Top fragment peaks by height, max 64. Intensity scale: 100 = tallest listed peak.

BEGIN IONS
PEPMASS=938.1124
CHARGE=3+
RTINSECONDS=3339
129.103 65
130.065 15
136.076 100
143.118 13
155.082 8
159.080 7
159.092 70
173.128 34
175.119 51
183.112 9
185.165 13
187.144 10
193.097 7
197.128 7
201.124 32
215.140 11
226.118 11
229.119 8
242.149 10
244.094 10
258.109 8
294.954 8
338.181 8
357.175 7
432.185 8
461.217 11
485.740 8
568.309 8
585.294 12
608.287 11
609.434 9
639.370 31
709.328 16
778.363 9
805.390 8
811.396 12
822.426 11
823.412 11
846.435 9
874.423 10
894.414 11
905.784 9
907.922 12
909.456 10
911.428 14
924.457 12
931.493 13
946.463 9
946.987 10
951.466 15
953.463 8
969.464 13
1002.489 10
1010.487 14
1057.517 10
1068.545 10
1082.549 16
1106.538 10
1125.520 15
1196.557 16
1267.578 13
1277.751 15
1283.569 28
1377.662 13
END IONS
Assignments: 461.217 [y4], 608.287 [y5 +F], 709.328 [y6 +T], 822.426 [y7 +L], 953.463 [y8 +M], 1010.487 [y9 +G], 1125.520 [y10 +D], 1196.557 [y11 +A], 1283.569 [y12 +S], 568.309 [b5], 811.396 [b7 +DQ], 969.464 [b9 +SA], 1082.549 [b10 +L], 129.103 [y1-H2O], 805.390 [y7-NH3], 951.466 [b9-H2O], 143.118 [a1], 244.094 [int ADG]
Possible peptides:
#1 [Carbamidomethyl]-LPSNVDQSALSC[Carbamidomethyl]SLSADGMLTFC[Carbamidomethyl]GPK (70%)

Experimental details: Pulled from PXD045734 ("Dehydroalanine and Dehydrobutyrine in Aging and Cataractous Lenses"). The analysed material came from Homo sapiens. The sample: material: lens fiber cells; extract: urea-insoluble fraction; lens region: inner nucleus. Proteolytic enzyme: trypsin. Mass spectrometer: Q Exactive. Fragmentation method: HCD.